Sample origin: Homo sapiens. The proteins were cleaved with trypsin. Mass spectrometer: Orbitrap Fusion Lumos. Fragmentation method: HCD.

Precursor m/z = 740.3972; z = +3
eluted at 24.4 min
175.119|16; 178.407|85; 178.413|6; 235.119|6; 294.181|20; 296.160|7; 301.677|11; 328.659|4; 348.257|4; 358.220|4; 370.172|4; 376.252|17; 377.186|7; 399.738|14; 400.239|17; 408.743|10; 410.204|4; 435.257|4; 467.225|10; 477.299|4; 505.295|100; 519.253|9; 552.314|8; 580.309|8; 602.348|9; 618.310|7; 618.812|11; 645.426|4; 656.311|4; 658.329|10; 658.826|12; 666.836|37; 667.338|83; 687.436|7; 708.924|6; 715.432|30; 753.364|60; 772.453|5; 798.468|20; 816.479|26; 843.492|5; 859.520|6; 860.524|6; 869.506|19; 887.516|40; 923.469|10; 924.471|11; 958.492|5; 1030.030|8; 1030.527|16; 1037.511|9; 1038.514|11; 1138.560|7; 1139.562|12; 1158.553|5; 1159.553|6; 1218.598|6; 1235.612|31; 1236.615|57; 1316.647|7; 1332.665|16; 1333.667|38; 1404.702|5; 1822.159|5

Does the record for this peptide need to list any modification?
Yes. Modification list: a TMTpro tag on the N-terminus.

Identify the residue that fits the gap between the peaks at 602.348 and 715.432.
The peaks are 113.084 apart, matching leucine or isoleucine (L/I) with residue mass 113.084.

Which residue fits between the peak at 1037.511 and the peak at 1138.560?
The residue matching the gap of 101.049 is threonine (T), residue mass 101.048.

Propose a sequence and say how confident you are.
(tmtpro)-AEPLTAPPTNGLPHTQDR, 0.99

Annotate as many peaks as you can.
175.119 y1 | 235.119 int(PH) | 296.160 int(PPT) | 328.659 y5++ | 348.257 a1 | 370.172 int(PTNG) | 376.252 b1 | 377.186 y6++ | 410.204 int(PPTN) | 467.225 int(PPTNG) | 477.299 a2 | 505.295 b2 | 519.253 y4 | 580.309 int(PPTNGL) | 602.348 b3 | 618.310 y11++ | 656.311 y5 | 658.329 y12-NH3++ | 658.826 y12-NH3++ isotope | 666.836 y12++ | 687.436 a4 | 715.432 b4 | 753.364 y6 | 798.468 b5-H2O | 816.479 b5 | 859.520 a6 | 860.524 a6 isotope | 869.506 b6-H2O | 887.516 b6 | 923.469 y8 | 924.471 y8 isotope | 1037.511 y9 | 1038.514 y9 isotope | 1138.560 y10 | 1235.612 y11 | 1332.665 y12